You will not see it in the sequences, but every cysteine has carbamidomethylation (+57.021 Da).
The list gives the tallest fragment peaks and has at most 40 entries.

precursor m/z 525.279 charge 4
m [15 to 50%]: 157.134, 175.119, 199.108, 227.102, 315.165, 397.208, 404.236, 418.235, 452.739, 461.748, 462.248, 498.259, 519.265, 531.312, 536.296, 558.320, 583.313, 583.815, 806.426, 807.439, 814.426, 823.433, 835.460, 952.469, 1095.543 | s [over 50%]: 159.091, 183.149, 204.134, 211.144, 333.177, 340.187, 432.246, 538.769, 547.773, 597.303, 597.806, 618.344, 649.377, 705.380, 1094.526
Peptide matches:
1. LREHLWSN[Deamidated]GVVTSSVVEGK 98%
Monoisotopic mass: 2097.0855 Da
Bonds covered: 14 of 18
Protein match: RNA-binding transcription accessory protein (yhgF, Q1LP08)
Location: 190-208
Neutral mass: 2097.087 Da
Assignments: 204.134 -> y2, 333.177 -> y3, 432.246 -> y4, 531.312 -> y5, 618.344 -> y6, 705.380 -> y7, 806.426 -> y8, 536.296 -> b4, 649.377 -> b5, 835.460 -> b6, 418.235 -> b6++, 461.748 -> b7++, 519.265 -> b8++, 1094.526 -> b9, 547.773 -> b9++, 597.303 -> b10++, 315.165 -> y3-H2O, 452.739 -> b7-H2O++, 538.769 -> b9-H2O++, 159.091 -> immonium W, 597.806 -> b10++ 13C

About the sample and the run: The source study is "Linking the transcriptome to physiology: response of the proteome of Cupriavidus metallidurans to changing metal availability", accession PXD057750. The material is from Cupriavidus metallidurans CH34. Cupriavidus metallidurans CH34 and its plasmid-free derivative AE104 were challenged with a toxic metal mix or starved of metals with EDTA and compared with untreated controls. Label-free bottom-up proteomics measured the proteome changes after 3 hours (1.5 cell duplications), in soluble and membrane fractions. Sample conditions: medium: Tris-buffered mineral salt medium with sodium gluconate. The digesting enzyme was trypsin. Fragment spectra were generated by HCD and measured on Orbitrap Exploris 480.